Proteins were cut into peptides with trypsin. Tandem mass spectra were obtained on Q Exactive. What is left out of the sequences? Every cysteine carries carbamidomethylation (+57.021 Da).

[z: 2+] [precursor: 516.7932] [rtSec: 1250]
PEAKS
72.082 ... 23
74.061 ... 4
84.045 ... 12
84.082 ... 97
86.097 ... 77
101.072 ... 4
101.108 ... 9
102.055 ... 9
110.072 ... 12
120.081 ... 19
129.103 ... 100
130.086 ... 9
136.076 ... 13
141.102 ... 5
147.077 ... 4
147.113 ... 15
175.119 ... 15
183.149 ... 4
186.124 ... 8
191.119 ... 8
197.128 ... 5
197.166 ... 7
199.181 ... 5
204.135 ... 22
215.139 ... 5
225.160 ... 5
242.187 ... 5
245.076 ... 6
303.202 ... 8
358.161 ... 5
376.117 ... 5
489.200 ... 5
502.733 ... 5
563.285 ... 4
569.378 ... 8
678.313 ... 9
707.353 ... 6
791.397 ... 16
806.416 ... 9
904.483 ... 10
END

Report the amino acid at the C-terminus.
K (lysine).

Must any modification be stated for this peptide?
No, none to report.

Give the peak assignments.
y1 +K (147.113), y2 +G (204.135), y3 +V (303.202), y5 +EM (563.285), y6 +D (678.313), y7 +I (791.397), y8 +L (904.483), b2 +KL (242.187), y1-H2O (129.103), y1-NH3 (130.086), y2-H2O (186.124), b2-NH3 (225.160), a1 (101.108), int(IDE) (358.161), int(DEM) (376.117), int(IDEM) (489.200), immonium V (72.082), immonium E-H2O (84.045), immonium K-NH3 (84.082), immonium L/I (86.097), immonium E (102.055)

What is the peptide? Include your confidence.
KLIDEMVGK
ID confidence: 99%

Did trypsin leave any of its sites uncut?
The peptide has 1, after K1.

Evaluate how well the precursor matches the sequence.
From the calculated m/z, 516.7915, an error of +3.2 ppm follows.

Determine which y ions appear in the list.
y1, y2, y3, y5, y6, y7 and y8.